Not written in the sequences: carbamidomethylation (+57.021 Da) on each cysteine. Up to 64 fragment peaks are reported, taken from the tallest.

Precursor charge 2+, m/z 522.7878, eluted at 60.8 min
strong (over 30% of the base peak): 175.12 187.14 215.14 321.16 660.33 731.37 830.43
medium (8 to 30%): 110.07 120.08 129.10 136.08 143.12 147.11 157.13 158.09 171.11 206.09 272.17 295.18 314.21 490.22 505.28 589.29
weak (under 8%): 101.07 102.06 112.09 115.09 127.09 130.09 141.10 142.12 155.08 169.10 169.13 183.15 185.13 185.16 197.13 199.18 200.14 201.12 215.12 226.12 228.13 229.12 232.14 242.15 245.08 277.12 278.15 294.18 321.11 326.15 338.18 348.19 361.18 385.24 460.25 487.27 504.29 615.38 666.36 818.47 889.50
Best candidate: TIVAAVEEGR
Reliability: secure
Calculated mass: 1043.5611 Da | Mass error: -0.1 ppm | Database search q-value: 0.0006 | Precursor neutral mass: 1043.561 Da | Termini: one end was not made by the enzyme | Stretches of unproven order: T1-I2
Annotation: {"y1": 175.12, "y2": 232.14, "y3": 361.18, "y4": 490.22, "y5": 589.29, "y6": 660.33, "y7": 731.37, "y8": 830.43, "b2": 215.14, "b3": 314.21, "b4": 385.24, "y1-NH3": 158.09, "y2-NH3": 215.12, "b2-H2O": 197.13, "a2": 187.14, "internal-VA-CO": 143.12, "internal-VA": 171.11, "internal-VE-CO": 201.12, "internal-VE": 229.12, "internal-VAA": 242.15, "imm(E)": 102.06, "imm(R-NH3)": 112.09}

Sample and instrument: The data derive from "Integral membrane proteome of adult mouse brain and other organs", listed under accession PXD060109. Source organism: Mus musculus. Proteolytic enzyme: trypsin.